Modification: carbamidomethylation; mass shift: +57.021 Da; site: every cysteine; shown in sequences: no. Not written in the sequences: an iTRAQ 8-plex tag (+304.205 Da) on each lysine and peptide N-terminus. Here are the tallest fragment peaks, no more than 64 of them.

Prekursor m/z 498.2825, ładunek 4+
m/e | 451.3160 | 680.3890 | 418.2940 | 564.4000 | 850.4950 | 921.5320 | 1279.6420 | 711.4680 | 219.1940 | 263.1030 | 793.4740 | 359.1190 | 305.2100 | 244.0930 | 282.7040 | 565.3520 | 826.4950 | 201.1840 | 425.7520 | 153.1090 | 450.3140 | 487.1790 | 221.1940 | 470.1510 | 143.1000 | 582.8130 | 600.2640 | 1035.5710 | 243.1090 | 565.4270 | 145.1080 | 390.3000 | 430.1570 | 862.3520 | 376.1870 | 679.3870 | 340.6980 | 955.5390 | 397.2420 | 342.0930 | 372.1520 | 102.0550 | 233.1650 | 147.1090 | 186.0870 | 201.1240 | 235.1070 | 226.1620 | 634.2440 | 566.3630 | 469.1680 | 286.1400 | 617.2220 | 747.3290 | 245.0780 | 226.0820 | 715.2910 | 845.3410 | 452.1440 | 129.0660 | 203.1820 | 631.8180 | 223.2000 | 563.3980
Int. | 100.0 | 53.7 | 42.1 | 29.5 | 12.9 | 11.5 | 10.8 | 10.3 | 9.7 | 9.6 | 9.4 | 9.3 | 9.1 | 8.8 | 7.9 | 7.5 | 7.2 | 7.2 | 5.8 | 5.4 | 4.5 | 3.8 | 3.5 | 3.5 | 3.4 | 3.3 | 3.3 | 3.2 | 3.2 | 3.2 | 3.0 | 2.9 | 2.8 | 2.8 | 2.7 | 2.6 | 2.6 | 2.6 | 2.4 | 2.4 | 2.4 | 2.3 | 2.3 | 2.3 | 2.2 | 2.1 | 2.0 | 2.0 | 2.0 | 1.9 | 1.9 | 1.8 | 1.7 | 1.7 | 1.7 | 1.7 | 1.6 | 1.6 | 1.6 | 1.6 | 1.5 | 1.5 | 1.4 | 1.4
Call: LFDLGANEDFIK
Match confidence: 99%
Could also be: none in contention
Modified residues: only the fixed ones
Elemental formula: C78[13C]14H144N20[15N]2O26
Mass error: -1.2 ppm
Explained intensity: 78%
Bond coverage: 10 of 11
Protein: Clathrin heavy chain (CHC, B7G4Y3)
Residues the ladder does not order: F2-D3
Assigned peaks:
y(1): 451.32
y(1) 2+: 226.16
y(2): 564.40
y(2) 2+: 282.70
y(3): 711.47
y(4): 826.50
y(5): 955.54
b(1): 418.29
b(3): 680.39
b(4): 793.47
b(5): 850.50
b(6): 921.53
b(7): 1035.57
b(9): 1279.64
a(1): 390.30
internal GA: 129.07
internal AN: 186.09
internal NE-H2O: 226.08
internal FD-CO: 235.11
internal GAN: 243.11
internal NE: 244.09
internal ED: 245.08
internal FD: 263.10
internal DLG: 286.14
internal NED: 359.12
internal GANE: 372.15
internal FDL: 376.19
internal ANED: 430.16
E immonium: 102.06
whole tag: 305.21

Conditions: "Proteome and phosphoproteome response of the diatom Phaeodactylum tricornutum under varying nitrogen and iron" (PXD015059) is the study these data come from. The sample is from Phaeodactylum tricornutum. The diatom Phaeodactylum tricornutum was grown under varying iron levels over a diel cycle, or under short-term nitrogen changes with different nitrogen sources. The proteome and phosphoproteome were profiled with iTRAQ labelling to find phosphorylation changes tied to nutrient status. The sample: material: cells. Digest: trypsin. The measurements were made on LTQ Orbitrap Velos.